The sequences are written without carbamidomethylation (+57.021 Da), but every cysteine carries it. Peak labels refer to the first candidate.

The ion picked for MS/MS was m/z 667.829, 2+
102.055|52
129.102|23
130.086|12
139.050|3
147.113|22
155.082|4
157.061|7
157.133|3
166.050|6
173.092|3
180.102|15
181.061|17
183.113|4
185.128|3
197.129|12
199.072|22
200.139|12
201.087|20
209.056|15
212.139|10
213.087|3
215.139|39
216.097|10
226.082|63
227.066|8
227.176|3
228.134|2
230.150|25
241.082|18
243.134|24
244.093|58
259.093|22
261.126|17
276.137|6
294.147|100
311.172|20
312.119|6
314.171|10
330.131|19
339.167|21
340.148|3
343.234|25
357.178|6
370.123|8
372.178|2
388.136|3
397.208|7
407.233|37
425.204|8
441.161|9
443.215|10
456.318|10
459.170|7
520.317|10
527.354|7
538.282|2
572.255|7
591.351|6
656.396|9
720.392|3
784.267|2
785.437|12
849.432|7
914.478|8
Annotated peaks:
102.055	a1
129.102	y1-H2O
130.086	y1-NH3
147.113	y1
157.133	internal AI-CO
173.092	internal EA-CO
185.128	internal AI
200.139	internal NL-CO
201.087	internal EA
215.139	internal LE-CO
216.097	a2
226.082	b2-H2O
227.066	b2-NH3
227.176	internal II
228.134	internal NL
230.150	y2-CH4SO
241.082	internal EE-H2O
243.134	internal LE
244.093	b2
259.093	internal EE
261.126	internal IM(+15.99)
276.137	y2-H2O
294.147	y2
312.119	internal EEA-H2O
314.171	internal EAI
330.131	internal EEA
339.167	b3-H2O
340.148	b3-NH3
343.234	y3-CH4SO
357.178	b3
370.123	internal EEE-H2O
372.178	internal LEE
388.136	internal EEE
407.233	y3
443.215	internal EEAI
456.318	y4-CH4SO
459.170	internal EEEA
520.317	y4
527.354	y5-CH4SO
591.351	y5
656.396	y6-CH4SO
720.392	y6
785.437	y7-CH4SO
849.432	y7
914.478	y8-CH4SO
Peptide call: ENLEEEAIIM(+15.99)K
ID confidence: firm
Molecular formula: C56H95N13O22S
Monoisotopic mass: 1333.6435 Da
Matched intensity: 82%
Species: Mus musculus
Observed mass: 1333.643 Da

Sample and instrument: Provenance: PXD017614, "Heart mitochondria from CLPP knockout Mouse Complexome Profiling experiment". The material is from Mus musculus. The sample: material: heart mitochondria; extract: digitonin, BN-PAGE gel slices. The peptides come from proteins digested with trypsin. MS used: Q Exactive. Where isotope peaks gave a fragment's charge, it was converted to its singly charged m/z.